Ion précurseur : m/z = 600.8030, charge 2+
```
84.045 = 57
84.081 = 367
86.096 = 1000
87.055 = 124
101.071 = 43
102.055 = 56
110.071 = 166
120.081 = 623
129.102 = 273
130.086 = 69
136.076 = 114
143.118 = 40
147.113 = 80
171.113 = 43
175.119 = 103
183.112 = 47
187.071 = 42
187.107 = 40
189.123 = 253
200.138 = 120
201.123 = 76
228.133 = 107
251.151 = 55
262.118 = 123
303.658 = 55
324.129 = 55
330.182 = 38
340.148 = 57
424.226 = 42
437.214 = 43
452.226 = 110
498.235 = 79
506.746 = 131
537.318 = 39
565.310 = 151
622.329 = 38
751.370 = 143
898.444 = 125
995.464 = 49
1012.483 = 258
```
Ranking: {"KGEHLGEFNLG": "firm"}
Molecular formula: C53H81N15O17
Share of listed intensity explained: 79%
Backbone bonds with an ion: 6 of 10
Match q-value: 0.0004
From protein: Phosphatidylserine decarboxylase proenzyme, mitochondrial (PISD, Q9UG56)
Protein's organism: Homo sapiens
Peptide ends: one end was not made by the enzyme
Interpreted peaks: {"imm. L/I": 86.096, "imm. F": 120.081, "imm. K-NH3": 84.081, "b9": 1012.483, "y2": 189.123, "imm. H": 110.071, "b5": 565.310, "b7": 751.370, "b9(2+)": 506.746, "b8": 898.444, "imm. N": 87.055, "FN internal": 262.118, "NL-CO internal": 200.138, "b4": 452.226, "NL internal": 228.133, "b9-NH3(2+)": 498.235, "imm. E-H2O": 84.045, "imm. E": 102.055, "GEH internal": 324.129, "HL internal": 251.151, "b9-NH3": 995.464, "y2-H2O": 171.113, "GEHL internal": 437.214, "GE internal": 187.071, "b6": 622.329}

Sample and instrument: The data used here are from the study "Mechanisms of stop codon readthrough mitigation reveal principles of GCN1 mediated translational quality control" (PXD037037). The study covers Caenorhabditis elegans and Homo sapiens. Protein cleavage by trypsin. The measurements used Q Exactive HF as the mass spectrometer and HCD for fragmentation.